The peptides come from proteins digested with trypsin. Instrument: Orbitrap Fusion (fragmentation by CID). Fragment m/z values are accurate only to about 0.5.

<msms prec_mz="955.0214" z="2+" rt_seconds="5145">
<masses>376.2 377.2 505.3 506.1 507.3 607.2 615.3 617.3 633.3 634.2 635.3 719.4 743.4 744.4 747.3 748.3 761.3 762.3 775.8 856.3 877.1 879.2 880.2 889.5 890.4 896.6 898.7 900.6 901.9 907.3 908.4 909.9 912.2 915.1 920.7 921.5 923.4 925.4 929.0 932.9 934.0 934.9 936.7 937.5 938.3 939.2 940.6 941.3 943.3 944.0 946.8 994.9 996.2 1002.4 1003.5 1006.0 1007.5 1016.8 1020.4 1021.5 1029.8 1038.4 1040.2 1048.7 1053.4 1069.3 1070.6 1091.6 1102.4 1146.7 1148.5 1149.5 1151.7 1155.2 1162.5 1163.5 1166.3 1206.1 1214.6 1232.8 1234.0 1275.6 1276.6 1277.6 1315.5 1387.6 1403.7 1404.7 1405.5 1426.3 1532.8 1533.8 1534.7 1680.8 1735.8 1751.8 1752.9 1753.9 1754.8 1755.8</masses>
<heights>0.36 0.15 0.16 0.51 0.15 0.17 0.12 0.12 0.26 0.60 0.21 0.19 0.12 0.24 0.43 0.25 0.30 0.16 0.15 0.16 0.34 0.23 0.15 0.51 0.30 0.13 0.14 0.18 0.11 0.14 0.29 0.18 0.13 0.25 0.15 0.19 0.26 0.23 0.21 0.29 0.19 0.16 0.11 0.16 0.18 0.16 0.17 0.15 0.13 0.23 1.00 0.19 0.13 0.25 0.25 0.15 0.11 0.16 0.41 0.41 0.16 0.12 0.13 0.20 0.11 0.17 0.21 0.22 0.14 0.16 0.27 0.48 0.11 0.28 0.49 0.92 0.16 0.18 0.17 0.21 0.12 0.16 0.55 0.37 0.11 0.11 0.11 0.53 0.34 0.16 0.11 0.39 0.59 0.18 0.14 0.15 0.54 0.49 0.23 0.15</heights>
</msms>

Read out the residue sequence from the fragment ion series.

Precursor (2+) at m/z 955.0214: neutral mass 1908.028 Da.

With water plus a proton (19.018) as the starting point, the y ladder from the C-terminus reads:
y1 376.2: +357.2 = K(+229.16)
y2 505.3: +129.1 = E
y3 633.3: +128.0 = Q
y4 761.3: +128.0 = Q
y5 889.5: +128.2 = Q
y7 1162.5: +273.0 = a gap that fits C(+57.02) + L/I, or S + W (order open)
y8 1275.6: +113.1 = L/I
y9 1403.7: +128.1 = Q
y10 1532.8: +129.1 = E
Delta mass, final y ion to intact peptide (MH+): 376.2 = F with the terminal +229.16

b ladder as read from the N-terminus, with a proton (1.007) as the base:
b2 506.1: +505.1 = a gap that fits E + F, or E + M(+15.99), or L/I + Y, after taking off the terminal +229.16 (order open)
b3 634.2: +128.1 = Q
b4 747.3: +113.1 = L/I
b5 907.3: +160.0 = C(+57.02)
b6 1020.4: +113.1 = L/I
b7 1148.5: +128.1 = Q
b8 1276.6: +128.1 = Q
b9 1404.7: +128.1 = Q
b10 1533.8: +129.1 = E
MH+ - H2O - last b ion: 357.2 = K(+229.16)

The match is the peptide [TMT6plex]-FEQLC[Carbamidomethyl]LQQQEK[TMT6plex]. Its calculated mass is 1908.018 Da. Caveat: nothing in these steps tells L from I.

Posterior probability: 90%
Annotated peaks: 376.2 [y1] | 505.3 [y2] | 506.1 [b2] | 507.3 [b2 iso1] | 615.3 [y3-H2O] | 633.3 [y3] | 634.2 [b3] | 635.3 [b3 iso1] | 719.4 [a4] | 747.3 [b4] | 748.3 [b4 iso1] | 761.3 [y4] | 762.3 [y4 iso1] | 889.5 [y5] | 890.4 [y5 iso1] | 907.3 [b5] | 1002.4 [y6 or b6-H2O] | 1020.4 [b6] | 1148.5 [b7] | 1162.5 [y7] | 1275.6 [y8] | 1276.6 [b8] | 1277.6 [b8 iso1] | 1387.6 [b9-NH3] | 1403.7 [y9] | 1404.7 [b9] | 1405.5 [b9 iso1] | 1532.8 [y10] | 1533.8 [b10]